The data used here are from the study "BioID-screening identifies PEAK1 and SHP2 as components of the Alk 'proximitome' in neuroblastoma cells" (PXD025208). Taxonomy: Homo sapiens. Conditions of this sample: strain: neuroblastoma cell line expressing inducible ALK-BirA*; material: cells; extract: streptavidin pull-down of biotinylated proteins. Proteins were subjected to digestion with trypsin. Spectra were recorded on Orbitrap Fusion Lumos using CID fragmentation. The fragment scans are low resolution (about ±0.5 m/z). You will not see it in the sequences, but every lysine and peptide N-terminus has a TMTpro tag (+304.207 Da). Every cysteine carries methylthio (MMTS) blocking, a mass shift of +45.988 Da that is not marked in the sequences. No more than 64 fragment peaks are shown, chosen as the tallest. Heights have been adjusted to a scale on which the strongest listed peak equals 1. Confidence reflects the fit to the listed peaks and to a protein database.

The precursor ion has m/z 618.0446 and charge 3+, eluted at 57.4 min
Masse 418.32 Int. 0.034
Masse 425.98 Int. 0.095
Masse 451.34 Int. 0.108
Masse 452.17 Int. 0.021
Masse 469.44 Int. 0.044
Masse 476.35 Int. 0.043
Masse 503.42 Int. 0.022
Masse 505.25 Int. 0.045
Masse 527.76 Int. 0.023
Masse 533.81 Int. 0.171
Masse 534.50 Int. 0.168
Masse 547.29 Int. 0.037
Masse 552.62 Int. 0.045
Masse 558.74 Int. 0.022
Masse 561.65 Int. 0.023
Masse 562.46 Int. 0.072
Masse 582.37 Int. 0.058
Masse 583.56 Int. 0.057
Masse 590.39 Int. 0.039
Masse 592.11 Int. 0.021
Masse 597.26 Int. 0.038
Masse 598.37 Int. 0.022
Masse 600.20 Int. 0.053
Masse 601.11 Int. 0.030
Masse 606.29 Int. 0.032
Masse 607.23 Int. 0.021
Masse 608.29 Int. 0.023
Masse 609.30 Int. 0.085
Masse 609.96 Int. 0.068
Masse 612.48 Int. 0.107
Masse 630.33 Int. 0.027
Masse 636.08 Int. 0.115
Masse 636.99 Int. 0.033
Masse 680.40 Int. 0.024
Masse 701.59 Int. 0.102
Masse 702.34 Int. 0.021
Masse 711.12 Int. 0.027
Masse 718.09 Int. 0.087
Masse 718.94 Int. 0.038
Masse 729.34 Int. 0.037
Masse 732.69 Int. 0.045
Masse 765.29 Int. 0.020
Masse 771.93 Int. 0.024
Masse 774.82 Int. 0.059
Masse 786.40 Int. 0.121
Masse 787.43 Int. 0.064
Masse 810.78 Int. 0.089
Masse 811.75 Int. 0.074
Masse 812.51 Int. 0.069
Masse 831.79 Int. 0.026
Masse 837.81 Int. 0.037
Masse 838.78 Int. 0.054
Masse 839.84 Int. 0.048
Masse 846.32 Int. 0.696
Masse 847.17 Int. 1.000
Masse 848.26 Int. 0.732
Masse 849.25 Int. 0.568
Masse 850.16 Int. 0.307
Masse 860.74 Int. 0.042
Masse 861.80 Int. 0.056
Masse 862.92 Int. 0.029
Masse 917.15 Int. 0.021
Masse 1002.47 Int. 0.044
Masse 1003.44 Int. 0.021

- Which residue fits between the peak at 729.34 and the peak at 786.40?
  Peak-to-peak difference 57.06; matches glycine (G), residue mass 57.02.

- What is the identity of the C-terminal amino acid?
  Lysine (K).

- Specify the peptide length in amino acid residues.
  The peptide has 8 residues.

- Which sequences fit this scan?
  - LKSEGFMK [confident]

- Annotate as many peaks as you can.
    451.34 y1
  582.37 y2
  729.34 y3
  786.40 y4
  1002.47 y6
  718.09 y7++
  418.32 b1
  425.98 b2++
  533.81 b4++
  636.08 b6++
  701.59 b7++
  452.17 y1 13C
  787.43 y4 13C
  1003.44 y6 13C

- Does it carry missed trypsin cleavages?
  Number missed: 1, directly after K2.

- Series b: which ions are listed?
  b1, b2, b4, b6 and b7.